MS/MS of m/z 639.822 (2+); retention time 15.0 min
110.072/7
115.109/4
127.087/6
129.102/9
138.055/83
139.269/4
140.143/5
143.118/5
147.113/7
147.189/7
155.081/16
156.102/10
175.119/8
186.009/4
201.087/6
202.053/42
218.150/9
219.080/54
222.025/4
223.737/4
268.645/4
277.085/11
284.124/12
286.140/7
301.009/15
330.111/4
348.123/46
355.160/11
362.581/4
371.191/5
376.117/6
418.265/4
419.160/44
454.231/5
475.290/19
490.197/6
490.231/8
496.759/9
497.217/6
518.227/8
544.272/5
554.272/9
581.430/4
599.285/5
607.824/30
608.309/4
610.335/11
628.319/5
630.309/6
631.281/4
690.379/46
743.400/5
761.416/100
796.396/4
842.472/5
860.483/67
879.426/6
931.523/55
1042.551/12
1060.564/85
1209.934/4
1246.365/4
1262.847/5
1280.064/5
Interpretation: AM(+15.99)EAVASQGK(+72.02)AK (prob. 90%)
Elemental formula: C52H91N15O20S | Calculated mass: 1277.6286 Da | Bonds covered: 9 of 11 | Precursor neutral mass: 1277.629 Da | Stretches of unproven order: A1-M2, S7-Q8
Explained peaks: 129.102: y1-H2O | 147.113: y1 | 155.081: b2-CH4SO | 201.087: int(EA) | 218.150: y2 | 219.080: b2 | 277.085: int(M(+15.99)E) | 284.124: b3-CH4SO | 330.111: b3-H2O | 348.123: b3 | 355.160: b4-CH4SO | 371.191: int(EAVA) | 418.265: y3 | 419.160: b4 | 454.231: b5-CH4SO | 475.290: y4 | 490.231: a5 | 518.227: b5 | 607.824: precursor-CH4SO²⁺ | 690.379: y6 | 743.400: y7-H2O | 761.416: y7 | 842.472: y8-H2O | 860.483: y8 | 931.523: y9 | 1042.551: y10-H2O | 1060.564: y10

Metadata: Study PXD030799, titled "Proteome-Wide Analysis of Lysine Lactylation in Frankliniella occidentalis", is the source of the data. Species sampled: Frankliniella sp. BIOUG14947-G11. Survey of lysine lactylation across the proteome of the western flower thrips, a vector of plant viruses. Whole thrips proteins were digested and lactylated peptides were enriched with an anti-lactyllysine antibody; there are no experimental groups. Experimental condition: material: whole insect; extract: anti-lactyllysine immunoaffinity enrichment. Proteins were subjected to digestion with trypsin. MS/MS on Q Exactive HF, fragmentation by HCD.